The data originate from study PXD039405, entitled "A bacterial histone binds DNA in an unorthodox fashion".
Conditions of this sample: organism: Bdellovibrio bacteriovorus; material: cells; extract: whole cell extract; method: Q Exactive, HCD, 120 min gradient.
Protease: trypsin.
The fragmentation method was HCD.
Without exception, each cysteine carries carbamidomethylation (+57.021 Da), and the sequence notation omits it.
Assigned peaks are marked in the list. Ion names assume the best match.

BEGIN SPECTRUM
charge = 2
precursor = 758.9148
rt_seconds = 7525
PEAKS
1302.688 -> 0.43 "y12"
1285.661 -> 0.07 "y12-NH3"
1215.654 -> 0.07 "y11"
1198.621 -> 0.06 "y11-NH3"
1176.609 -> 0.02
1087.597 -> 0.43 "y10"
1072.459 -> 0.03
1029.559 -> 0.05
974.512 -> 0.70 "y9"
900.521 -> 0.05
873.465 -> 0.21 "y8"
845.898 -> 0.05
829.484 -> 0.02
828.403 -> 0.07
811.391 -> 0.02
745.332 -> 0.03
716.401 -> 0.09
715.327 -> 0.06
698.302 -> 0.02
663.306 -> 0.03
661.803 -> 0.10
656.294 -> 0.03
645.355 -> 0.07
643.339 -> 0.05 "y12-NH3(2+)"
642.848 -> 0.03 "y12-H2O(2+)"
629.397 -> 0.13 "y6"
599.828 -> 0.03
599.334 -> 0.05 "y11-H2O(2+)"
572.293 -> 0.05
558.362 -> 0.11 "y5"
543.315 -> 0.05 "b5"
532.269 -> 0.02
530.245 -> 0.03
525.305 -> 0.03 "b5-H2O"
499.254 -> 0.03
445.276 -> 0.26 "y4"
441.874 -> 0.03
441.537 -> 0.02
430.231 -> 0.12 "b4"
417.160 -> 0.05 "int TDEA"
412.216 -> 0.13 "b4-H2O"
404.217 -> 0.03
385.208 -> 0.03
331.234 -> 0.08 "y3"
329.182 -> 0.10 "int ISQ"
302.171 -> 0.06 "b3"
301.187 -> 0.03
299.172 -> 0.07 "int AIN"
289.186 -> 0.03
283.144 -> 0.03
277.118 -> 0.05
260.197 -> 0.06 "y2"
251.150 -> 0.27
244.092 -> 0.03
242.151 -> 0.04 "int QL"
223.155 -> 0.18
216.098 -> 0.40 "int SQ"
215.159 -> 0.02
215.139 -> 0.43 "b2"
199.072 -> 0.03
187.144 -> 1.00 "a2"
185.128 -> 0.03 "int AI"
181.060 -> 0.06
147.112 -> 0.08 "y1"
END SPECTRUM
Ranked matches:
1. TISQLTDEAINALK (0.98)
Chemical formula: C65H113N17O24; Calculated monoisotopic mass: 1515.8144 Da